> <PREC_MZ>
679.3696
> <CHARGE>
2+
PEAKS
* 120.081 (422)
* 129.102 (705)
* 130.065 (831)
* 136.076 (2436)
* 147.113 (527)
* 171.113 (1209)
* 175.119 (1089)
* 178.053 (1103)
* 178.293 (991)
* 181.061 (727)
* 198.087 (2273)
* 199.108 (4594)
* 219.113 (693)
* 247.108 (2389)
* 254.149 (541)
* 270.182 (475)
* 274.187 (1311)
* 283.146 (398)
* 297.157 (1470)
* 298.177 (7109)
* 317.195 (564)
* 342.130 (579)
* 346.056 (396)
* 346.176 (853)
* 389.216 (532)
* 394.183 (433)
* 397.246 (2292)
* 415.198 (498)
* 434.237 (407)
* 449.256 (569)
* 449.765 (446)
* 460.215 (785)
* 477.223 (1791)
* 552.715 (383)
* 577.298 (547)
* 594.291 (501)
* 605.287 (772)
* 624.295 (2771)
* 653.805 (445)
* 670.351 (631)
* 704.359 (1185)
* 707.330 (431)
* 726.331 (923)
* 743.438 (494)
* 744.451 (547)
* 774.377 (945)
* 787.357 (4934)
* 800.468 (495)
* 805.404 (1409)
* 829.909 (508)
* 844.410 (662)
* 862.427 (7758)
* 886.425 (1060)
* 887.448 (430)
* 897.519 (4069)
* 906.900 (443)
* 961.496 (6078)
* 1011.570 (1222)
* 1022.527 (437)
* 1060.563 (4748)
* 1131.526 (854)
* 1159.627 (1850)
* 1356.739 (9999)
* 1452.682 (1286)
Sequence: (+26.02)-TAVVVGTVTDDVR, probability 0.80 or other, probability 0.20
Observed mass: 1356.725 Da
Annotation: 862.427 -> y8, 298.177 -> b3, 961.496 -> y9, 1060.563 -> y10, 199.108 -> b2, 397.246 -> b4, 1159.627 -> y11, 805.404 -> y7, 274.187 -> y2, 171.113 -> a2, 704.359 -> y6, 175.119 -> y1, 605.287 -> y5, 844.410 -> y8-H2O, 389.216 -> y3, 270.182 -> a3

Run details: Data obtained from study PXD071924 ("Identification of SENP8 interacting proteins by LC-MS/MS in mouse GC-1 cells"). The material is from Mus musculus. Digestion of the proteins employed trypsin. MS instrument: Orbitrap Fusion Lumos. The peak lists were processed by MaxQuant, which moves fragments of known charge to their 1+ m/z.